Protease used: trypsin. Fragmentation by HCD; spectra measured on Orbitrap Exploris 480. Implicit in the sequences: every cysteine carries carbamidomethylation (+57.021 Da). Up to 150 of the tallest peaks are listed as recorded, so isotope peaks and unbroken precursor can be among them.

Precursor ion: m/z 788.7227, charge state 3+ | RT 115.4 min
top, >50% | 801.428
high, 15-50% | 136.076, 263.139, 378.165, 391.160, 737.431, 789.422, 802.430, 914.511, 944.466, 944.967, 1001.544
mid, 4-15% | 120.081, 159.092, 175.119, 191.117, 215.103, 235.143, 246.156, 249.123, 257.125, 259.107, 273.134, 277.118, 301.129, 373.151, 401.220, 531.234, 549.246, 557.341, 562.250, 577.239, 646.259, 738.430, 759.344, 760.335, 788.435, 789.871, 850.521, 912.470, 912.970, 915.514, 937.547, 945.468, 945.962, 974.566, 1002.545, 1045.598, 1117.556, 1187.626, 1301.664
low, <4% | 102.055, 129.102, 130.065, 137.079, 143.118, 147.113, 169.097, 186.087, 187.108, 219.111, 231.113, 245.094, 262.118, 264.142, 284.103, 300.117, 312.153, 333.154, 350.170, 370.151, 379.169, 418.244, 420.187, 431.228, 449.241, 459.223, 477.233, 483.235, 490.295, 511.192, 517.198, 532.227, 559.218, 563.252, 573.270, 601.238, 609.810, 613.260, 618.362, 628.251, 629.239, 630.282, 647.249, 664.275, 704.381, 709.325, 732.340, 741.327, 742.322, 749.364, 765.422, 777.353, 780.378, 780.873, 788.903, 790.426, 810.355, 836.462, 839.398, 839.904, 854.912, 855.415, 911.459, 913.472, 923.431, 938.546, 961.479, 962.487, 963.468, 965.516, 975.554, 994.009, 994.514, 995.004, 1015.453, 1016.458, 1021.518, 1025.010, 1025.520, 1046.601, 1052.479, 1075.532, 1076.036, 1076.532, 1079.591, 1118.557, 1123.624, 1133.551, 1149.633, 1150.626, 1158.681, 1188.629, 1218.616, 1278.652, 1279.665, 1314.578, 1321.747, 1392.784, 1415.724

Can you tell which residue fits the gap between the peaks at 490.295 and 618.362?
Subtraction gives 128.067, which matches the residue mass of glutamine (Q) (128.059).

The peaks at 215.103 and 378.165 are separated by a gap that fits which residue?
The peaks are 163.062 apart, matching tyrosine (Y) with residue mass 163.063.

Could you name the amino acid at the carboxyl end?
Arginine [R].

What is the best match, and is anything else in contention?
VDYVPIM(+15.99)DHEALEAFQTLTR
Conf.: firm

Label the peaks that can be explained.
immonium E (102.055) | immonium F (120.081) | immonium Y (136.076) | immonium Y M+1 (137.079) | y1 (175.119) | a2 (187.108) | b2 (215.103) | a3 (350.170) | b3 (378.165) | b3 M+1 (379.169) | a4 (449.241) | b4-H2O (459.223) | b4 (477.233) | y4 (490.295) | y5 (618.362) | y6 (765.422) | y7 (836.462) | y14(2+) (839.398) | y14(2+) M+1 (839.904) | y16-CH4SO(2+) (912.470) | y16-CH4SO(2+) M+1 (912.970) | y16-CH4SO(2+) M+2 (913.472) | y16(2+) (944.466) | y16(2+) M+1 (944.967) | y16(2+) M+2 (945.468) | y16(2+) M+3 (945.962) | y8 (965.516) | y17(2+) (994.009) | y17(2+) M+1 (994.514) | y18(2+) (1075.532) | y18(2+) M+1 (1076.036) | y18(2+) M+2 (1076.532) | y10 (1149.633) | y10 M+1 (1150.626) | y11 (1278.652) | y11 M+1 (1279.665) | y12 (1415.724)
Probable co-eluting peptide: EFNWSLPM(+15.99)PTIAR, 2+, precursor 789.39. Ions: y2 (246.156) | b2 (277.118) | b3 (391.160) | y5 (557.341) | b4 (577.239) | b5 (664.275) | y6 (704.381) | b6 (777.353) | y7 (801.428) | y8 (914.511) | y9 (1001.544) | y10 (1187.626) | y11 (1301.664)